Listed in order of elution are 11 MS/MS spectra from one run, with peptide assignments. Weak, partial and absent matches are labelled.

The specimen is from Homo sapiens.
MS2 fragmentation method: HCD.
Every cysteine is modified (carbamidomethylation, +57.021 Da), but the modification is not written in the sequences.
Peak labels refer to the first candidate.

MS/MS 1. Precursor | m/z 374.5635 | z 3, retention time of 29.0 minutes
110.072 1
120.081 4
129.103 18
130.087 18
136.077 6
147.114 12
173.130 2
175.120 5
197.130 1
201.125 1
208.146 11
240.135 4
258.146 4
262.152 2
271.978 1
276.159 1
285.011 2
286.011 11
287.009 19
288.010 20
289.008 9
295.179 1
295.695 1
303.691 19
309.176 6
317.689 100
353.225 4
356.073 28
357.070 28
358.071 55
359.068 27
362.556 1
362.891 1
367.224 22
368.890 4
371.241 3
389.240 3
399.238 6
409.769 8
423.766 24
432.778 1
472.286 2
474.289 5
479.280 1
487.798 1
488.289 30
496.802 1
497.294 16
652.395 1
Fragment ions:
m/z 488.289: b8^2
m/z 423.766: y7^2
m/z 130.087: y1-17
m/z 129.103: y1-18
m/z 497.294: y8^2
m/z 147.114: y1
m/z 368.890: prec-17^3
m/z 120.081: immonium F
m/z 479.280: b8-18^2
Ranking:
  KFPDVKFIK, probability 60%
  another sequence or form, probability 40%
Observed mass: 1120.669 Da

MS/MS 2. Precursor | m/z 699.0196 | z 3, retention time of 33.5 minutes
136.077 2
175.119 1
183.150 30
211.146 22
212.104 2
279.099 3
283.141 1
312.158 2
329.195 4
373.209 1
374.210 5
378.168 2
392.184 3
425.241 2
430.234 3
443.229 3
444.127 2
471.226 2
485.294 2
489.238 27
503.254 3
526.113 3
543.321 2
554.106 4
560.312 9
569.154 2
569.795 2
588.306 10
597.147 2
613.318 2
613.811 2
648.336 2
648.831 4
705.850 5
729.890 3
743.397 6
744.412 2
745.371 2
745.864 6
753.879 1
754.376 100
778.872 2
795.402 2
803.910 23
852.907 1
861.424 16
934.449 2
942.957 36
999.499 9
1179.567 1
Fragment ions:
m/z 754.376: y16^2
m/z 942.957: y19^2
m/z 183.150: a2
m/z 489.238: b4
m/z 803.910: y17^2
m/z 211.146: b2
m/z 861.424: y18^2
m/z 588.306: b5
m/z 999.499: y20^2
m/z 560.312: a5
m/z 745.864: y16-17^2
m/z 374.210: b3
m/z 705.850: y15^2
m/z 648.831: y14^2
m/z 329.195: y3
m/z 392.184: int LYD
m/z 279.099: int YD
m/z 745.371: y16-18^2
m/z 212.104: int PN
m/z 136.077: immonium Y
m/z 485.294: y4
m/z 378.168: int YDV
m/z 471.226: b4-18
m/z 934.449: y19-17^2
m/z 569.795: y12^2
m/z 795.402: y17-17^2
m/z 312.158: int DVP
m/z 175.119: y1
m/z 283.141: int PNA
m/z 852.907: y18-17^2
Ranking:
  PLYDVPNASGGQAGGPQ[+0.9840]RPGR, probability 50%
  PLYDVPNASGGQ[+0.9840]AGGPQRPGR, probability 45%
These differ only in where the modification sits.
Protein: Ras and Rab interactor 1 (RIN1, Q13671); Location: 34-54; Observed mass: 2094.037 Da

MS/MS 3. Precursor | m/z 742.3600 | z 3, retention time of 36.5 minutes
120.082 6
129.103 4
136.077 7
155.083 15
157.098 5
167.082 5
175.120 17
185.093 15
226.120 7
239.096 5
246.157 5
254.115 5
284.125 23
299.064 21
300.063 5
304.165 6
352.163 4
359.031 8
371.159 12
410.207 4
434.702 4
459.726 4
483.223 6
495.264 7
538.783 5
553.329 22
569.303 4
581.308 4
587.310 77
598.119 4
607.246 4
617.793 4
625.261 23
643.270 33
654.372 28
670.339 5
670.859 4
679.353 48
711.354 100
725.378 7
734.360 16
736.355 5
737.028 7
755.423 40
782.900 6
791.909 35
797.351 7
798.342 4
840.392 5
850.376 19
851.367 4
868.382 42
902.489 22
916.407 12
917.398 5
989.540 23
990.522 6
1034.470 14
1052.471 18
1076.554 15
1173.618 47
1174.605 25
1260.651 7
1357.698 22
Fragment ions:
m/z 587.310: y11^2
m/z 679.353: y13^2
m/z 1173.618: y11
m/z 868.382: b11
m/z 755.423: y7
m/z 791.909: y16^2
m/z 643.270: b8
m/z 654.372: y6
m/z 284.125: b3
m/z 625.261: b8-18
m/z 1357.698: y13
m/z 553.329: y5
m/z 902.489: y8
m/z 850.376: b11-18
m/z 1052.471: b13
m/z 175.120: y1
m/z 1076.554: y10
m/z 185.093: int SP
m/z 155.083: b2
m/z 1034.470: b13-18
m/z 371.159: b4
m/z 1260.651: y12
m/z 495.264: y9^2
m/z 797.351: b10
m/z 226.120: int PGA
m/z 782.900: y16-18^2
m/z 120.082: immonium F
m/z 840.392: a11
m/z 736.355: prec-18^3
m/z 538.783: y10^2
m/z 157.098: int SP-28
m/z 167.082: int SP-18
m/z 670.339: y13-18^2
m/z 246.157: y2
m/z 410.207: int PGAPS
Ranking:
  PGESGAGSPGAPSPSSFTTGHLAR, probability 99%
Mass error: +3.3 ppm; Protein: Ras and Rab interactor 1 (RIN1, Q13671); Location: 4-27; Observed mass: 2224.058 Da

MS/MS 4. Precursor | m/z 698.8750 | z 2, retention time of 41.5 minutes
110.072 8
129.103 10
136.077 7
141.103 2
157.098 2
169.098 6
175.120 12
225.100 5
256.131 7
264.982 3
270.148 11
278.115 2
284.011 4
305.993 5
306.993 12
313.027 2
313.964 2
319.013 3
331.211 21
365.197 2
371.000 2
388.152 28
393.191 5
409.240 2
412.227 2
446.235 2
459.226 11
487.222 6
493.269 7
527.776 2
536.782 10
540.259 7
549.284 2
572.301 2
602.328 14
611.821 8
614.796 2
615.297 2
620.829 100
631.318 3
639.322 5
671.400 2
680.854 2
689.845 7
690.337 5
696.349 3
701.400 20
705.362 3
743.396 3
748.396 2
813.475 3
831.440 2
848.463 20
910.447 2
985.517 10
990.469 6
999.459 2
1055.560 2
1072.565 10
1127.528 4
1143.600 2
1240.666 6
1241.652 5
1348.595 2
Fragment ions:
m/z 620.829: y12^2
m/z 331.211: y3
m/z 701.400: y7
m/z 848.463: y8
m/z 602.328: y6
m/z 175.120: y1
m/z 129.103: a2
m/z 1072.565: y10
m/z 536.782: y10^2
m/z 985.517: y9
m/z 110.072: immonium H
m/z 611.821: b13^2
m/z 256.131: int PAS
m/z 493.269: y9^2
m/z 540.259: int PASHF
m/z 169.098: int PA
m/z 1240.666: y12
m/z 393.191: int PASH
m/z 225.100: int SH
m/z 696.349: b7
m/z 141.103: int PA-28
m/z 446.235: y4
m/z 572.301: y11^2
m/z 549.284: b6
m/z 831.440: y8-17
m/z 1143.600: y11
m/z 527.776: y10-18^2
m/z 412.227: b5
m/z 157.098: b2
Ranking:
  GVPASHFVGVDGVR, probability 99%
Mass error: +6.8 ppm; Observed mass: 1395.735 Da

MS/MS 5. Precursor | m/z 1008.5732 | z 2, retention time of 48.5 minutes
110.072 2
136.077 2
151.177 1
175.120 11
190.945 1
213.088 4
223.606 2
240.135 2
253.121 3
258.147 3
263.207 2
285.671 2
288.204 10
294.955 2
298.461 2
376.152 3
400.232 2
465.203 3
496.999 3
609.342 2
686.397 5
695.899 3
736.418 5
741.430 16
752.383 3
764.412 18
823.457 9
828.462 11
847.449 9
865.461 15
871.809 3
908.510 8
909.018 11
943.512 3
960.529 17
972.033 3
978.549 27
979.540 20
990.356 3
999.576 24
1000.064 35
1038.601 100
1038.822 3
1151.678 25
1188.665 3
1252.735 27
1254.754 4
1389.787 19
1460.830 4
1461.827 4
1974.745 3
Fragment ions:
m/z 1038.601: y9
m/z 1000.064: prec-17^2
m/z 978.549: b10
m/z 1252.735: y11
m/z 1151.678: y10
m/z 999.576: prec-18^2
m/z 1389.787: y12
m/z 764.412: b8
m/z 960.529: b10-18
m/z 741.430: y6
m/z 865.461: b9
m/z 175.120: y1
m/z 828.462: y7
m/z 909.018: y17^2 isotope
m/z 288.204: y2
m/z 847.449: b9-18
m/z 823.457: y15^2
m/z 908.510: y17^2
m/z 736.418: b15^2
m/z 686.397: y12-18^2
m/z 1461.827: y13 isotope
m/z 1460.830: y13
m/z 1188.665: b12
m/z 258.147: b3
m/z 943.512: y18-17^2
m/z 609.342: b7-18
m/z 240.135: b3-18
m/z 110.072: immonium H
Ranking:
  LSGLGQAHTLPLSPVQELR, probability 99%
Mass error: +7.7 ppm; Protein: Ras and Rab interactor 1 (RIN1, Q13671); Location: 589-607; Observed mass: 2015.132 Da

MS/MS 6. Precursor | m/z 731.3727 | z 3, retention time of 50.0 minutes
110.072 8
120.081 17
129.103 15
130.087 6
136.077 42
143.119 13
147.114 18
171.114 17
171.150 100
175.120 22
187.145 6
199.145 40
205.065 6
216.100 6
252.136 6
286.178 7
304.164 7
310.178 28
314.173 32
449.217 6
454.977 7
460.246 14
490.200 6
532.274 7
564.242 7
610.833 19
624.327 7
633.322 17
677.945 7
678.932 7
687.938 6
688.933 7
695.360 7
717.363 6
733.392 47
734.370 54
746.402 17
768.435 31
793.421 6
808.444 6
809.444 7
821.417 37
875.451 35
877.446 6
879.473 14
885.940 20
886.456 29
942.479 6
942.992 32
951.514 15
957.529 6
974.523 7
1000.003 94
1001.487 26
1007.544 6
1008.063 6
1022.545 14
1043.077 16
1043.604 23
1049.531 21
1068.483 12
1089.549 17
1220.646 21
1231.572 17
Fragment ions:
m/z 875.451: y7
m/z 175.120: y1
m/z 633.322: y5
m/z 746.402: y6
m/z 1089.549: y9
m/z 304.164: y2
m/z 974.523: y8
m/z 532.274: y4
Ranking:
  [+42.0106]-VESMKKVAGMDVELTVEER, probability 90%
Mass error: +4.5 ppm; Protein: 14-3-3 protein epsilon (YWHAE, P62258); Location: 24-42; Observed mass: 2191.096 Da

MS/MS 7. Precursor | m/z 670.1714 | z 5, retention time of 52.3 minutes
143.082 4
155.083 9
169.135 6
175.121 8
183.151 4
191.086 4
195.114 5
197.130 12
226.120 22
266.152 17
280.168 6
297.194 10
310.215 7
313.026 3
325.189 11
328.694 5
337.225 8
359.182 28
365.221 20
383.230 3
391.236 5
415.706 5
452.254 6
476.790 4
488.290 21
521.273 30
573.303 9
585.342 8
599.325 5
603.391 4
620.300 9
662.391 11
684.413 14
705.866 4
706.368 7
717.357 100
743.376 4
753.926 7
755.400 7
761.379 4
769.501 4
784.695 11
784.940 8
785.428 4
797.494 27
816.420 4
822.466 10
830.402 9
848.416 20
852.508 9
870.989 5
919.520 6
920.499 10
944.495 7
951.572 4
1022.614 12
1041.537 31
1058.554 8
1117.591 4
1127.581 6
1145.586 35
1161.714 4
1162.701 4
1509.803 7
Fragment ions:
m/z 717.357: y6
m/z 1145.586: b11
m/z 1041.537: y10
m/z 521.273: y10^2
m/z 359.182: y6^2
m/z 226.120: int PGA
m/z 488.290: int PPPPV
m/z 365.221: int PPAV
m/z 848.416: b8
m/z 266.152: int PPA
m/z 197.130: int VP
m/z 325.189: int PGAV
m/z 822.466: y16^2
m/z 573.303: b5
m/z 620.300: y5
m/z 830.402: b8-18
m/z 155.083: int PG
m/z 585.342: int PPPPVP
m/z 175.121: y1
m/z 1058.554: b10
m/z 310.215: int PVL
m/z 755.400: b15^2
m/z 944.495: y9
m/z 1509.803: b15
m/z 1127.581: b11-18
m/z 169.135: int VP-28
m/z 919.520: y18^2
m/z 870.989: y17^2
m/z 195.114: int PP
m/z 415.706: b8-18^2
m/z 391.236: int VPPP
m/z 743.376: b7-18
m/z 761.379: b7
m/z 816.420: y7
m/z 1117.591: a11
m/z 603.391: int PPVPVL
m/z 705.866: b14^2
Ranking:
  RVSTETSSPLSPPAVPPPPVPVLPGAVPSQTER, probability 90%
Mass error: +8.2 ppm; Protein: Ras and Rab interactor 1 (RIN1, Q13671); Location: 248-280; Observed mass: 3345.821 Da

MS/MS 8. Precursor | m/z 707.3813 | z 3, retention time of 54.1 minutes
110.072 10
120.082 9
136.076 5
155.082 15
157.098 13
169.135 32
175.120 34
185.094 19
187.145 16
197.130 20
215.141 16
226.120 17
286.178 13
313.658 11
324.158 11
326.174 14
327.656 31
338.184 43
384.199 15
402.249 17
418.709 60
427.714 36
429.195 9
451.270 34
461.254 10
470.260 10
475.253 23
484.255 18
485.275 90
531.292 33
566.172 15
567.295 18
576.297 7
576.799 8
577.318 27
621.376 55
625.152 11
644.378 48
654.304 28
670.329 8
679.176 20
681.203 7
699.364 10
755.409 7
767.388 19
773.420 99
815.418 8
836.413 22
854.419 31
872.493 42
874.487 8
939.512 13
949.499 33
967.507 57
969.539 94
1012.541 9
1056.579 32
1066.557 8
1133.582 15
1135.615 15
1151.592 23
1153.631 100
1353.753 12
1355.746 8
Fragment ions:
m/z 1153.631: y10
m/z 773.420: y6
m/z 969.539: y8
m/z 485.275: y8^2
m/z 418.709: b9-18^2
m/z 967.507: b10
m/z 644.378: y5
m/z 338.184: int SHL
m/z 872.493: y7
m/z 427.714: b9^2
m/z 175.120: y1
m/z 451.270: int HLSL
m/z 949.499: b10-18
m/z 531.292: y4
m/z 169.135: int PV-28
m/z 1056.579: y9
m/z 854.419: b9
m/z 327.656: b7^2
m/z 654.304: b7
m/z 577.318: y10^2
m/z 1151.592: b12
m/z 475.253: b10-18^2
m/z 836.413: b9-18
m/z 197.130: int PV
m/z 767.388: b8
m/z 185.094: int PS
m/z 567.295: b12-18^2
m/z 484.255: b10^2
m/z 226.120: b3
m/z 402.249: y3
m/z 1133.582: b12-18
m/z 384.199: b8^2
m/z 155.082: b2
m/z 1135.615: y10-18
m/z 326.174: int PVE
m/z 157.098: int PS-28
m/z 939.512: a10
m/z 1353.753: y12
m/z 110.072: immonium H
m/z 120.082: immonium F
m/z 576.799: b12^2 isotope
m/z 755.409: y6-18
m/z 576.297: b12^2
Ranking:
  PGAFGSHLSLPSPVELEQVR, probability 99%
Mass error: +7.5 ppm; Protein: Ras and Rab interactor 1 (RIN1, Q13671); Location: 477-496; Observed mass: 2119.122 Da

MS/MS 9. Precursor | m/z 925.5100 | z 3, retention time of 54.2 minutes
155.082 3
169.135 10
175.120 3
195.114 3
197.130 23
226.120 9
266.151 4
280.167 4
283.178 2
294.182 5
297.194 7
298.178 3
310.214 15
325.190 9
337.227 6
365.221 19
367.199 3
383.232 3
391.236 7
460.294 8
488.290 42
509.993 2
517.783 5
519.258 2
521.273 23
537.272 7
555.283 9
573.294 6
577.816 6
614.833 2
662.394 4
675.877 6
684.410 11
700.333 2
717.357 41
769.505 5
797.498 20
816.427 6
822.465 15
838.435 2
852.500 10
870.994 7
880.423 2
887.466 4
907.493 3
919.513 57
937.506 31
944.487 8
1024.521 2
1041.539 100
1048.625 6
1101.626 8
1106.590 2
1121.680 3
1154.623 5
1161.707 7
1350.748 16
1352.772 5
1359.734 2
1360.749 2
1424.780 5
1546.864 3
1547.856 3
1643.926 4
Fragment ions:
m/z 1041.539: y10
m/z 919.513: y18^2
m/z 488.290: int PPPPV
m/z 717.357: y6
m/z 937.506: b10
m/z 197.130: int VP
m/z 521.273: y10^2
m/z 365.221: int PPAV
m/z 1350.748: y13
m/z 822.465: y16^2
m/z 310.214: int PVL
m/z 169.135: int VP-28
m/z 555.283: b6-18
m/z 325.190: int PGAV
m/z 226.120: int PGA
m/z 1101.626: y22^2
m/z 944.487: y9
m/z 870.994: y17^2
m/z 391.236: int VPPP
m/z 675.877: y13^2
m/z 816.427: y7
m/z 577.816: y11^2
m/z 573.294: b6
m/z 1154.623: y11
m/z 294.182: int VPP
m/z 1424.780: b15
m/z 887.466: y8
m/z 280.167: int SPL-18
m/z 266.151: int PPA
m/z 1643.926: y16
m/z 175.120: y1
m/z 195.114: int PP
m/z 1547.856: y15 isotope
m/z 298.178: int SPL
m/z 155.082: int PG
m/z 1546.864: y15
m/z 700.333: y6-17
m/z 838.435: b9
m/z 1024.521: y10-17
Ranking:
  TSSPLSPPAVPPPPVPVLPGAVPSQTER, probability 99%
Mass error: +2.4 ppm; Protein: Ras and Rab interactor 1 (RIN1, Q13671); Location: 253-280; Observed mass: 2773.508 Da

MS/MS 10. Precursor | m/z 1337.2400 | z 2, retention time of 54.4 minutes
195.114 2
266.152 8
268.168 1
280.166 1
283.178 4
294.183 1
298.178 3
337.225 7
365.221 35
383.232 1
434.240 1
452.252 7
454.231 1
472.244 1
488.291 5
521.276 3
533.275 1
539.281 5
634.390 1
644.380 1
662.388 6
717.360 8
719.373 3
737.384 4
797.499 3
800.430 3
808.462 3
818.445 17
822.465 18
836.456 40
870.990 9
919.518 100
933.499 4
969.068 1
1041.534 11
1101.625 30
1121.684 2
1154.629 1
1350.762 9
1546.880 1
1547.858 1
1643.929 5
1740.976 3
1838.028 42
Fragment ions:
m/z 919.518: y18^2
m/z 1838.028: y18
m/z 836.456: b9
m/z 365.221: int PPAV
m/z 1101.625: y22^2
m/z 822.465: y16^2
m/z 818.445: b9-18
m/z 1041.534: y10
m/z 1350.762: y13
m/z 870.990: y17^2
m/z 717.360: y6
m/z 266.152: int PPA
m/z 1643.929: y16
m/z 488.291: int PPPPV
m/z 737.384: b8
m/z 933.499: b10
m/z 1740.976: y17
m/z 808.462: a9
m/z 719.373: b8-18
m/z 298.178: int SPL
m/z 195.114: int PP
m/z 1546.880: y15
m/z 1154.629: y11
m/z 280.166: int SPL-18
m/z 294.183: int VPP
m/z 472.244: b5
m/z 454.231: b5-18
m/z 268.168: int PAV
m/z 533.275: y4
m/z 969.068: y19^2
Ranking:
  SSPLSPPAVPPPPVPVLPGAVPSQTER, probability 90%
Mass error: +4.4 ppm; Protein: Ras and Rab interactor 1 (RIN1, Q13671); Location: 254-280; Observed mass: 2672.465 Da

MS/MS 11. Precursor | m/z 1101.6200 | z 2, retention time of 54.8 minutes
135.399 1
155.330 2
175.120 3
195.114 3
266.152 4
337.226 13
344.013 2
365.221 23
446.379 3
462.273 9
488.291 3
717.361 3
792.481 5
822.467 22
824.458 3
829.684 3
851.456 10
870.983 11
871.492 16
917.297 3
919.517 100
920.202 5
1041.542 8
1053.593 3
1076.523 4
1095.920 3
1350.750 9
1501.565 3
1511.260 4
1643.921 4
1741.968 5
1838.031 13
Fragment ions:
m/z 919.517: y18^2
m/z 365.221: b4
m/z 822.467: y16^2
m/z 871.492: y17^2 isotope
m/z 1838.031: y18
m/z 337.226: a4
m/z 870.983: y17^2
m/z 1350.750: y13
m/z 462.273: b5
m/z 1041.542: y10
m/z 1643.921: y16
m/z 266.152: b3
m/z 717.361: y6
m/z 195.114: b2
m/z 488.291: int PPPPV
m/z 175.120: y1
Ranking:
  PPAVPPPPVPVLPGAVPSQTER, probability 90%
Mass error: +2.1 ppm; Protein: Ras and Rab interactor 1 (RIN1, Q13671); Location: 259-280; Observed mass: 2201.225 Da